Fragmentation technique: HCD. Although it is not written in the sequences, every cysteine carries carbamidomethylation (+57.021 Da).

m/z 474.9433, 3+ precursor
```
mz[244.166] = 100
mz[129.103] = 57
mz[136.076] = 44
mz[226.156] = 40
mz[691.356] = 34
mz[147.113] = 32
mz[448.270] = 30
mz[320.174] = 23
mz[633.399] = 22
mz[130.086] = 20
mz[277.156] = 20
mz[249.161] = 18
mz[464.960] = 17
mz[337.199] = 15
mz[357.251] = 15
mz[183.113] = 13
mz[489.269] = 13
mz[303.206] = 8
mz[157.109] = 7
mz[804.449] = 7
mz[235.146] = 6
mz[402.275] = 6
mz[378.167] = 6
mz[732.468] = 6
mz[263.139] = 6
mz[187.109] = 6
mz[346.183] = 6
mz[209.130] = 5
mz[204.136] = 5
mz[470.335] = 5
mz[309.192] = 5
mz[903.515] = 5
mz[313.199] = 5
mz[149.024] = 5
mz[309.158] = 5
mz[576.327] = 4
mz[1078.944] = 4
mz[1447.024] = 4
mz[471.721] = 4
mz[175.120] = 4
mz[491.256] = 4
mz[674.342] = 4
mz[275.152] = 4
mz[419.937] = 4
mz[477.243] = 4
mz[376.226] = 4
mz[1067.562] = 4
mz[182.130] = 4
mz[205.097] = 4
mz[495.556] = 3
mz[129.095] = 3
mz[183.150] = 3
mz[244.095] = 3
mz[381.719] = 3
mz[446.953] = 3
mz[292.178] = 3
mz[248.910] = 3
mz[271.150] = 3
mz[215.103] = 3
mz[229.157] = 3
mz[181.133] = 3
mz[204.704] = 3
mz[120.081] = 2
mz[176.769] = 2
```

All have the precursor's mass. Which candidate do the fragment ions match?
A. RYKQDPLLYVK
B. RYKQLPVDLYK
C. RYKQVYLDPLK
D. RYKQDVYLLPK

Which one? D, RYKQDVYLLPK.

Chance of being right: 99%
Peaks accounted for:
m/z 129.10: y1-H2O+
m/z 130.09: y1-NH3+
m/z 136.08: imm Y
m/z 147.11: y1+
m/z 187.11: internal DV-CO
m/z 215.10: internal DV
m/z 226.16: y2-H2O+
m/z 235.15: internal VY-CO
m/z 244.10: internal QD
m/z 244.17: y2+
m/z 249.16: internal YL-CO
m/z 263.14: internal VY
m/z 277.16: internal YL
m/z 292.18: a2+
m/z 320.17: b2+
m/z 346.18: b5++
m/z 357.25: y3+
m/z 376.23: internal VYL
m/z 378.17: internal DVY
m/z 448.27: b3+
m/z 470.34: y4+
m/z 477.24: b7++
m/z 576.33: b4+
m/z 633.40: y5+
m/z 691.36: b5+
m/z 732.47: y6+